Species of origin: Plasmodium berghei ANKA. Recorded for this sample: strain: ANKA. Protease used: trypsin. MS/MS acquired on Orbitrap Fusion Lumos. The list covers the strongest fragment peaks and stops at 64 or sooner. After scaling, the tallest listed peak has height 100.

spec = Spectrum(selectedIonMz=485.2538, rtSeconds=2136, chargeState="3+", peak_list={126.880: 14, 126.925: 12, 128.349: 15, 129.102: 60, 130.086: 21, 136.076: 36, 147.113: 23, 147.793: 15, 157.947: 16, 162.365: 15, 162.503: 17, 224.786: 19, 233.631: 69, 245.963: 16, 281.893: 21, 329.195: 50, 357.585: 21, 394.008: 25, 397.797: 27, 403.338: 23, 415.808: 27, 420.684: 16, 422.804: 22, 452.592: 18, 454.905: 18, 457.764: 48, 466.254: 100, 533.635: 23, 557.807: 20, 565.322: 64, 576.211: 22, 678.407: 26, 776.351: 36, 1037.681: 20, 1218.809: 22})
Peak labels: 329.195 (y3 +GPR); 466.254 (y4 +H); 233.631 (y4++); 565.322 (y5 +V); 678.407 (y6 +L); 776.351 (b6)
Assignment: M[+15.9949]KEEELLVHGPR
Conf.: 90%
Error: +0.0 ppm | Matched intensity: 35% | Backbone bonds with an ion: 4 of 11 | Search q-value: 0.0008 | Measured neutral mass: 1452.740 Da